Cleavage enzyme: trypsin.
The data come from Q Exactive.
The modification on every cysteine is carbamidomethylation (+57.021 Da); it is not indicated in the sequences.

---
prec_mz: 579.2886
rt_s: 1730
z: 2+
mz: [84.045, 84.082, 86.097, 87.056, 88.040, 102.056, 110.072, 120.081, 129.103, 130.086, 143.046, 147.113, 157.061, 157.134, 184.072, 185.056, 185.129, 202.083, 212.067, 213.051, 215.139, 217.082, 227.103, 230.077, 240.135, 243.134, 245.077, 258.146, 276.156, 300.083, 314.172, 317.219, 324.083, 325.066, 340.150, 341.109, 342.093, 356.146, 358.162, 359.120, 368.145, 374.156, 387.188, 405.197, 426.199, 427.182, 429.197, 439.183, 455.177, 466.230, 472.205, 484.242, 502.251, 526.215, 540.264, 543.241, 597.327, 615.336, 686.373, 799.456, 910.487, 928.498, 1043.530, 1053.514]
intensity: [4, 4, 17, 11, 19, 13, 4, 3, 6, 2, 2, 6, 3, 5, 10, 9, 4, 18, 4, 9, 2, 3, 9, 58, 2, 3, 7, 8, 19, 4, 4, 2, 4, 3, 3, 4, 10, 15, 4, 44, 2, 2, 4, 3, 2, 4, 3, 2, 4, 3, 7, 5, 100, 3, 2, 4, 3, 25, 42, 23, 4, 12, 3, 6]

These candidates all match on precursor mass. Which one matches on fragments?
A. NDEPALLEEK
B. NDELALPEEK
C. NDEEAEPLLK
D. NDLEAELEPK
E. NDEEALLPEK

B. The b and y ion matches total 8 for A, 13 for B, 6 for C, 8 for D and 7 for E.

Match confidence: near certain
Assignments:
84.045,imm E-H2O
84.082,imm K-NH3
86.097,imm L/I
87.056,a1
88.040,imm D
102.056,imm E
129.103,y1-H2O
130.086,y1-NH3
147.113,y1
157.134,int(LA-CO)
185.129,int(LA)
202.083,a2
212.067,b2-H2O
213.051,b2-NH3
215.139,int(EL-CO)
217.082,int(DE-CO)
227.103,int(PE)
230.077,b2
243.134,int(EL)
245.077,int(DE)
258.146,y2-H2O
276.156,y2
314.172,int(ELA)
340.150,int(DEL-H2O)
341.109,b3-H2O
342.093,b3-NH3
356.146,int(PEE)
358.162,int(DEL)
359.120,b3
387.188,y3-H2O
405.197,y3
429.197,int(DELA)
455.177,b4-NH3
472.205,b4
484.242,y4-H2O
502.251,y4
526.215,b5-NH3
543.241,b5
597.327,y5-H2O
615.336,y5
686.373,y6
799.456,y7
910.487,y8-H2O
928.498,y8
1043.530,y9